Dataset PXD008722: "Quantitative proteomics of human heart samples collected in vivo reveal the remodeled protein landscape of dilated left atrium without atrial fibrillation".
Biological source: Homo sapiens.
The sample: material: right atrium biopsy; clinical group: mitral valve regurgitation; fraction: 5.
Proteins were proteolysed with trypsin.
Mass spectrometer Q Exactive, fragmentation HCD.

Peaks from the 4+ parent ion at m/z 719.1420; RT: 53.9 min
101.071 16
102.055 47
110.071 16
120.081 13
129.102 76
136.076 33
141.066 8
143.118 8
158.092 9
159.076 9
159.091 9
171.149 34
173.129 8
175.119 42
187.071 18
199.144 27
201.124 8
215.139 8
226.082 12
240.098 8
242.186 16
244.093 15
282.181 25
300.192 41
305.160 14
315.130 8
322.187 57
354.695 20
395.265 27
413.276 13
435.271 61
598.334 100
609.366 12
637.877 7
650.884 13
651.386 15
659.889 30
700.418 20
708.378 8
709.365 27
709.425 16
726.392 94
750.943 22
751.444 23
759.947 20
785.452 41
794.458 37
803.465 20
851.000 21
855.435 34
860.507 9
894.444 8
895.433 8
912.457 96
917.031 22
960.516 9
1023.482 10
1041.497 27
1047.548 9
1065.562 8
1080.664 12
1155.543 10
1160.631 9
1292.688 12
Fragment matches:
ion	m/z
imm. Q	101.071
imm. E	102.055
imm. H	110.071
imm. F	120.081
imm. Y	136.076
y1-NH3	158.092
internal EG-CO	159.076
a2	171.149
internal VT-CO	173.129
y1	175.119
internal EG	187.071
b2	199.144
internal VT	201.124
internal TL	215.139
internal NE-H2O	226.082
internal LK	242.186
internal NE	244.093
b3-H2O	282.181
b3	300.192
y2-NH3	305.160
internal GEQ	315.130
y2	322.187
b4-H2O	395.265
b4	413.276
y3	435.271
y4	598.334
b11^2	609.366
b12-H2O^2	650.884
b12-H2O^2 13C	651.386
b12^2	659.889
b13-H2O^2	700.418
y5-NH3	709.365
b13^2	709.425
y5	726.392
b14-H2O^2	750.943
b14-H2O^2 13C	751.444
b14^2	759.947
b15-H2O^2	794.458
b15^2	803.465
b16-H2O^2	851.000
y6	855.435
y7-H2O	894.444
y7-NH3	895.433
y7	912.457
b17^2	917.031
y8-H2O	1023.482
y8	1041.497
b10	1080.664
y9	1155.543
Peptide call: VVTLKPTVLEHTVTSLNEGEQYLFR
How sure: 99%
Modifications: none
Monoisotopic mass: 2872.5335 Da
Precursor error: +1.9 ppm
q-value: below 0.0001
Order not shown by the fragments: K5-E10